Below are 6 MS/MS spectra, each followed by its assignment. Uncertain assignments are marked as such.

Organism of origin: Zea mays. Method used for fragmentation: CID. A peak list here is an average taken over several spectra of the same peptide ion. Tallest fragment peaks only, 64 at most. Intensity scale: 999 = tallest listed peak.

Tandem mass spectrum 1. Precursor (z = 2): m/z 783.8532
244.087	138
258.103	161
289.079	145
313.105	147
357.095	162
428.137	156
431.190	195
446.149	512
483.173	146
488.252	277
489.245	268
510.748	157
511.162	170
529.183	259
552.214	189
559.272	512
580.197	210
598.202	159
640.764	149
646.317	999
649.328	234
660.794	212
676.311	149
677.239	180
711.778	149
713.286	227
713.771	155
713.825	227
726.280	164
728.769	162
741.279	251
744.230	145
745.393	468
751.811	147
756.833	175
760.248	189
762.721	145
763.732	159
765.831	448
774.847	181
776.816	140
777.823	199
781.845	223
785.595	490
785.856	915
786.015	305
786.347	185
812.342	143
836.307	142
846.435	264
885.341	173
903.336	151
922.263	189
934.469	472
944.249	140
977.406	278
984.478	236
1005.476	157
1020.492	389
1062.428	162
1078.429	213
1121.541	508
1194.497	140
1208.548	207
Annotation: {"y4": 488.252, "y6": 646.317, "y7": 745.393, "y8": 846.435, "y10": 1020.492, "y10++": 510.748, "y11": 1121.541, "b5": 446.149, "b5-H2O": 428.137, "b6-H2O": 529.183, "precursor-H2O++": 774.847, "int. GDA": 244.087}
Rank 1: DGDASTSSTVSAANQR
Probability: 90%
Calculated monoisotopic mass: 1565.6918 Da
Matched intensity: 27%

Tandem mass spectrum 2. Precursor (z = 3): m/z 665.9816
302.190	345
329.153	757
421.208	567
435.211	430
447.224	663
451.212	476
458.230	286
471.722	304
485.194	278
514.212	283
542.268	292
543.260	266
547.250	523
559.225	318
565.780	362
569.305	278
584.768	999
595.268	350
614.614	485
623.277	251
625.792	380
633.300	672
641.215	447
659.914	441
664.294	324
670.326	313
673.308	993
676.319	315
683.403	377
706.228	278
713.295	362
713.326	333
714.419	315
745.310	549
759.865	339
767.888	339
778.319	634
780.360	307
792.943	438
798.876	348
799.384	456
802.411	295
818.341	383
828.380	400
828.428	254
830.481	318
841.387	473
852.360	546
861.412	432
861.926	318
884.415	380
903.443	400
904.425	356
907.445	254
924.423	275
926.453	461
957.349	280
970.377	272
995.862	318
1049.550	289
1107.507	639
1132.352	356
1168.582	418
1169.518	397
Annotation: {"y4": 542.268, "y5": 673.308, "y7": 841.387, "y7++": 421.208, "y8++": 471.722, "y10++": 584.768, "b5": 485.194, "b8": 828.380, "y8-H2O": 924.423, "y11-NH3++": 625.792, "b9-H2O": 907.445}
Rank 1: DPNTGMLVPETPAMFYGR
Probability: 90%
Calculated monoisotopic mass: 1994.9230 Da
Matched intensity: 20%

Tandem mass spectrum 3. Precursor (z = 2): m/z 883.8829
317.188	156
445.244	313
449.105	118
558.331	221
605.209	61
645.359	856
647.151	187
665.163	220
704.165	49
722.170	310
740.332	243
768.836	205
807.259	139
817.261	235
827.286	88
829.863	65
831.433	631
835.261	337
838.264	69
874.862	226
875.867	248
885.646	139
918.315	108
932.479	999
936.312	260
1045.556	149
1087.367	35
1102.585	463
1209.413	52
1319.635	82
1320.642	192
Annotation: {"y3": 317.188, "y4": 445.244, "y5": 558.331, "y6": 645.359, "y7": 831.433, "y8": 932.479, "y9": 1045.556, "y10": 1102.585, "y12": 1319.635, "y13++": 740.332, "y14++": 768.836, "b6": 665.163, "b7": 722.170, "b8": 835.261, "b9": 936.312, "b11": 1209.413, "b6-H2O": 647.151, "b7-H2O": 704.165, "b8-H2O": 817.261, "a8": 807.259, "precursor-H2O++": 874.862}
Rank 1: DDGC[Carbamidomethyl]GC[Carbamidomethyl]GLTWSLQAAR
Probability: 99%
Calculated monoisotopic mass: 1765.7512 Da
Matched intensity: 85%

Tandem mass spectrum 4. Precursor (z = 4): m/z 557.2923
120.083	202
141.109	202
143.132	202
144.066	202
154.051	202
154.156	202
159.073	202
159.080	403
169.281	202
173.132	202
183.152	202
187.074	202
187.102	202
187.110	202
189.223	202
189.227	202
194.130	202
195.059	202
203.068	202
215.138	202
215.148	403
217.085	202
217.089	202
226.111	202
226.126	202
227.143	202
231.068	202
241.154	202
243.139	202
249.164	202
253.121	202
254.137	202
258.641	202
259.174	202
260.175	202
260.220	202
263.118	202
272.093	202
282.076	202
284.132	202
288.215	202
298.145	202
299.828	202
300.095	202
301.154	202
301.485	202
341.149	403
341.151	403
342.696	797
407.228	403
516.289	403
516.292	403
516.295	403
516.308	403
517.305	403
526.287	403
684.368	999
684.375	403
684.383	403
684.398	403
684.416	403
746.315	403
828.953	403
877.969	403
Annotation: {"y6": 516.289, "y6++": 258.641, "y8": 684.375, "y8++": 342.696, "y19++": 877.969, "b2": 187.074, "b4-H2O": 341.149, "a2": 159.080}
Rank 1: DAATLVSGSGDREGLLPAGGGGIR
Probability: 60%

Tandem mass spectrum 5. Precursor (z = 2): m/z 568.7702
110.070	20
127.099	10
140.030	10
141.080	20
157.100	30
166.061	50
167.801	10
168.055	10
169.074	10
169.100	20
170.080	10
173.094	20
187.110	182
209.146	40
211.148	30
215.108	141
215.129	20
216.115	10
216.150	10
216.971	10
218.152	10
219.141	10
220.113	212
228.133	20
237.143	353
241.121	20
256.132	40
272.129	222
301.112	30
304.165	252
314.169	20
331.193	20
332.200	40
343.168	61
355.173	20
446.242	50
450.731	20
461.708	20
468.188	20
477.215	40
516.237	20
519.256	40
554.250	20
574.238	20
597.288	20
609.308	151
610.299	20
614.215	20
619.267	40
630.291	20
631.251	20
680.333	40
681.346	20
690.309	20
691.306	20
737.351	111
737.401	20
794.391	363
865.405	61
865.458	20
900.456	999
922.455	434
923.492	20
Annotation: {"y2": 218.152, "y3": 332.200, "y4": 446.242, "y5": 609.308, "y6": 680.333, "y7": 737.351, "y8": 794.391, "y9": 865.405, "y10": 922.455, "b2": 215.108, "b3": 272.129, "b4": 343.168, "b8": 691.306, "a2": 187.110, "int. VG": 157.100, "b2 iso1": 216.115, "y6 iso1": 681.346}
Rank 1: DVGAGGAYNNAK
Probability: 99%
Calculated monoisotopic mass: 1135.5258 Da
Matched intensity: 42%

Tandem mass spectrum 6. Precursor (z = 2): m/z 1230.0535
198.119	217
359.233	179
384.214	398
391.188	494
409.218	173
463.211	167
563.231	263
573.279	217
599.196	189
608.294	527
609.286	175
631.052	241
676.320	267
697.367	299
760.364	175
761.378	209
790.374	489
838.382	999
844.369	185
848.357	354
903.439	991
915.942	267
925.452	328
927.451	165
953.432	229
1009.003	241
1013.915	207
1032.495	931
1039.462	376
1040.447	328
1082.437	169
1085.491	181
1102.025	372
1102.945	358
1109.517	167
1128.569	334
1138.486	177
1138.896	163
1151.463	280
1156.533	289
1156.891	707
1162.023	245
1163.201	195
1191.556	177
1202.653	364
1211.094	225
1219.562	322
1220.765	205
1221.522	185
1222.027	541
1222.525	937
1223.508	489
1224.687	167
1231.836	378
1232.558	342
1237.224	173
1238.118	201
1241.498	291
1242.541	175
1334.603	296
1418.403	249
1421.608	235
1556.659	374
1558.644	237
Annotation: {"y5": 608.294, "y7": 838.382, "y9": 1039.462, "y11": 1241.498, "y13": 1556.659, "b4": 384.214, "b6": 676.320, "b7": 790.374, "b8": 903.439, "b9": 1032.495, "y3-NH3": 391.188, "y10-NH3": 1109.517, "y11-H2O": 1223.508, "precursor-NH3++": 1221.522}
Rank 1: AIAQEYNIEWDSSNTEAEFNK
Probability: 90%
Calculated monoisotopic mass: 2458.0925 Da
Matched intensity: 34%